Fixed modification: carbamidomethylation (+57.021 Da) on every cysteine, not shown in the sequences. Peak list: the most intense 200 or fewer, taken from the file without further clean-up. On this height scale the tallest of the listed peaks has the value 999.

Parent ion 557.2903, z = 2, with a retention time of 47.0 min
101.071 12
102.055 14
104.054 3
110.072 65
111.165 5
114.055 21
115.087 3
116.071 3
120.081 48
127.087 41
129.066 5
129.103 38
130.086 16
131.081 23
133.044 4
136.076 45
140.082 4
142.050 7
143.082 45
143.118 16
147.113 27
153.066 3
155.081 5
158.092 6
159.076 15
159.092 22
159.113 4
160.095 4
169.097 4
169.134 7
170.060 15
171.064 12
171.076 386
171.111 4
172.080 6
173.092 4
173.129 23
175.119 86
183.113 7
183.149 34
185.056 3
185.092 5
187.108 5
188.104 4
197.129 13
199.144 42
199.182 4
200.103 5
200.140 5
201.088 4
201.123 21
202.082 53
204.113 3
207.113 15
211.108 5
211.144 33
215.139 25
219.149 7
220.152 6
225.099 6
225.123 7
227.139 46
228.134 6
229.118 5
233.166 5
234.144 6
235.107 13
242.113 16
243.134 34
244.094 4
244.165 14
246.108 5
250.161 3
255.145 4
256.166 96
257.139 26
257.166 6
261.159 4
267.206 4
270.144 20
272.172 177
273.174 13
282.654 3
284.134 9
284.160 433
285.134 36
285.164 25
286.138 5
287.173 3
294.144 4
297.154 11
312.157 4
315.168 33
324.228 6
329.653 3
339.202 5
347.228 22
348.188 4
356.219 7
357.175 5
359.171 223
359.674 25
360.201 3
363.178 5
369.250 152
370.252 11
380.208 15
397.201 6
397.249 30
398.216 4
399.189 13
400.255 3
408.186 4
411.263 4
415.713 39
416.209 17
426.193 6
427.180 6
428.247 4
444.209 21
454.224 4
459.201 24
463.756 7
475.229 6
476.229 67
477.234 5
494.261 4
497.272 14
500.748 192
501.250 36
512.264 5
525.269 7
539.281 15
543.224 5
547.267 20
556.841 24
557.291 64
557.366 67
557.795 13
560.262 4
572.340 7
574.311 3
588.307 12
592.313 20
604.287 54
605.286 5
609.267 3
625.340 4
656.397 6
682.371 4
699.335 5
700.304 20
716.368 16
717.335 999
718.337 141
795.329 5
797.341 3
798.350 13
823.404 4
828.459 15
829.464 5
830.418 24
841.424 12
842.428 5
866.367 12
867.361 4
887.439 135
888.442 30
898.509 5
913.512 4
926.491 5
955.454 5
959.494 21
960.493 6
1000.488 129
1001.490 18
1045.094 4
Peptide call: IP(+15.99)GLP(+15.99)GAP(+15.99)GMR
Confidence: medium
Other possibilities: IP(+15.99)GLP(+15.99)GAPGM(+15.99)R (very low)
Measured neutral mass: 1112.566 Da
Fragment assignments (top candidate): 175.119 y1 +R, 363.178 y3 +GM, 476.229 y4 +P(+15.99), 547.267 y5 +A, 604.287 y6 +G, 717.335 y7 +P(+15.99), 359.171 y7(2+), 830.418 y8 +L, 415.713 y8(2+), 887.439 y9 +G, 1000.488 y10 +P(+15.99), 500.748 y10(2+), 227.139 b2 +IP(+15.99), 284.160 b3 +G, 397.249 b4 +L, 158.092 y1-17, 459.201 y4-17, 700.304 y7-17, 199.144 a2, 256.166 a3, 369.250 a4, 557.291 precursor(2+), 101.071 internal GA-28, 129.066 internal GA, 143.082 internal P(+15.99)G-28, 143.118 internal GL-28, 171.076 internal P(+15.99)G, 171.111 internal GL, 185.092 internal AP(+15.99), 242.113 internal P(+15.99)GA, 525.269 internal P(+15.99)GLP(+15.99)GA, 543.224 internal P(+15.99)GAP(+15.99)GM, 104.054 imm(M), 172.080 internal P(+15.99)G isotope, 285.164 b3 isotope, 359.674 y7(2+) isotope, 370.252 a4 isotope, 477.234 y4 isotope, 501.250 y10(2+) isotope, 557.795 precursor(2+) isotope, 605.286 y6 isotope, 718.337 y7 isotope, 888.442 y9 isotope, 1001.490 y10 isotope

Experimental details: Source organism: Homo sapiens. Sample details: material: tumor tissue; clinical group: adamantinomatous craniopharyngioma. Cleaved with trypsin. The instrument in this experiment was Q Exactive Plus; ions were fragmented by HCD.